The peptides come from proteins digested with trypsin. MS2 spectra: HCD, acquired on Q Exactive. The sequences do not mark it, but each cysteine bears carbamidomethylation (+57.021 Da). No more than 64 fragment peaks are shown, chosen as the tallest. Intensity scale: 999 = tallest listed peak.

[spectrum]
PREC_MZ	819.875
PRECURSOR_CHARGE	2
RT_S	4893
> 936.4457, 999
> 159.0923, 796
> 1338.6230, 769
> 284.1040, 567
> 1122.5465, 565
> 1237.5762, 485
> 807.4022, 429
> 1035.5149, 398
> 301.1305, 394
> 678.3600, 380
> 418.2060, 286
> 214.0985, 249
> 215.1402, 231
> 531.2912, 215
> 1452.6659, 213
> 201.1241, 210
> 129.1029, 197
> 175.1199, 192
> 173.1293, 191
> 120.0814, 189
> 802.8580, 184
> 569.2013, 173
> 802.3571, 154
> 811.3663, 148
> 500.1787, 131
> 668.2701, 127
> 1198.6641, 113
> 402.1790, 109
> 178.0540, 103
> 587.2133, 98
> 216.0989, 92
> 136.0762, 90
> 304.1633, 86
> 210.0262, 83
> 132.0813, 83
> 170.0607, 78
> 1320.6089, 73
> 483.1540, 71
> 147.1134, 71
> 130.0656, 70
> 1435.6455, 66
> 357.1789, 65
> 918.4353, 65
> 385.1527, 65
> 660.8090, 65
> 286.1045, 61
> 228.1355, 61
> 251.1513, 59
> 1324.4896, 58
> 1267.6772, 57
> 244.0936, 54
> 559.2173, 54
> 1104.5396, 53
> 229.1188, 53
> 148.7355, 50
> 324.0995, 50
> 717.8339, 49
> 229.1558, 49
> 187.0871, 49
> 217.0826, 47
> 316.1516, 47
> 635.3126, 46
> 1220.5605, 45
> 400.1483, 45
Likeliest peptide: WNTDSVEEFLNER (prob. 99%)
Bonds covered: 12 of 12
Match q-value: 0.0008
Measured neutral mass: 1637.735 Da
Order not fixed by the main ion series: none
Ion assignments:
m/z 120.0814: immonium F
m/z 159.0923: immonium W
m/z 175.1199: y1
m/z 201.1241: internal-VE-CO
m/z 216.0989: internal-NT
m/z 217.0826: internal-TD
m/z 228.1355: internal-LN
m/z 229.1188: internal-VE
m/z 244.0936: internal-NE
m/z 284.1040: b2-NH3
m/z 301.1305: b2
m/z 304.1633: y2
m/z 316.1516: internal-SVE
m/z 357.1789: internal-LNE
m/z 385.1527: b3-NH3
m/z 402.1790: b3
m/z 418.2060: y3
m/z 500.1787: b4-NH3
m/z 531.2912: y4
m/z 587.2133: b5-NH3
m/z 660.8090: y11-H2O 2+
m/z 678.3600: y5
m/z 717.8339: y12-H2O 2+
m/z 807.4022: y6
m/z 811.3663: prec-NH3 2+
m/z 918.4353: y7-H2O
m/z 936.4457: y7
m/z 1035.5149: y8
m/z 1104.5396: y9-H2O
m/z 1122.5465: y9
m/z 1237.5762: y10
m/z 1320.6089: y11-H2O
m/z 1338.6230: y11
m/z 1435.6455: y12-NH3
m/z 1452.6659: y12